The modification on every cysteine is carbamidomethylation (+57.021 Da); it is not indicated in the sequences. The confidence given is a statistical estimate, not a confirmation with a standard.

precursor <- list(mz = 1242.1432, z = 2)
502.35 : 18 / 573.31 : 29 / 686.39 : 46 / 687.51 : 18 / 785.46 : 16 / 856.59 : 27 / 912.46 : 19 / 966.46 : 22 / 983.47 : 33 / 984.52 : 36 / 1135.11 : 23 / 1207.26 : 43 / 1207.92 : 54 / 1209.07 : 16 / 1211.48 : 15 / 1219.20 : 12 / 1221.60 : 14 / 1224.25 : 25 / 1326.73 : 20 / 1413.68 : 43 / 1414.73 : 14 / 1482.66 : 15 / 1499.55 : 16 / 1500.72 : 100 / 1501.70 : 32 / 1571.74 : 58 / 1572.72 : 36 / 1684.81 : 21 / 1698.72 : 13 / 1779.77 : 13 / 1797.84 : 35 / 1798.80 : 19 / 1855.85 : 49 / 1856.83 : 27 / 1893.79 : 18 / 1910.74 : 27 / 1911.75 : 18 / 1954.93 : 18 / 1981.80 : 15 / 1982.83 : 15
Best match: VDGQEVGNLASSDQVQAVIAGAINK
Reliability: 99%
Mods: none; Error: +2.2 ppm; Matched intensity: 83%; Backbone bonds with an ion: 15 of 24; Protein match: Peptidoglycan DD-metalloendopeptidase family protein (B2M23_13030, A0AAC9W375); Position in protein: 122-146; Observed mass: 2482.272 Da; Residues whose order the peaks leave open: V1-D2, G3-E5, G7-N8, Q14-V15, G21-K25
Peaks accounted for:
y5 502.35
y6 573.31
y7 686.39
y8 785.46
y9 856.59
y10 984.52
y12 1211.48
y13 1326.73
y14 1413.68
y15 1500.72
y16 1571.74
y17 1684.81
y19 1855.85
y20 1954.93
y23^2 1135.11
b9 912.46
b10 983.47
b15 1499.55
b17 1698.72
b18 1797.84
b19 1910.74
b20 1981.80
b18-18 1779.77
b19-17 1893.79
b10-17 or y10-18 966.46
b15-17 or y15-18 1482.66
y7 13C 687.51
y14 13C 1414.73
y15 13C 1501.70
y16 13C 1572.72
y19 13C 1856.83
b19 13C 1911.75
b20 13C 1982.83

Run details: The biological source of the sample is Eubacterium limosum. Sample details: strain: ATCC 8486; genome: CP019962.1; material: cells; treatment: gamma-butyrobetaine as growth substrate; dose: 50 mM; medium: defined anaerobic low salt medium. Digest: trypsin. These spectra were measured on Orbitrap Fusion. Fragments were measured at unit resolution, so match them within 0.5 m/z.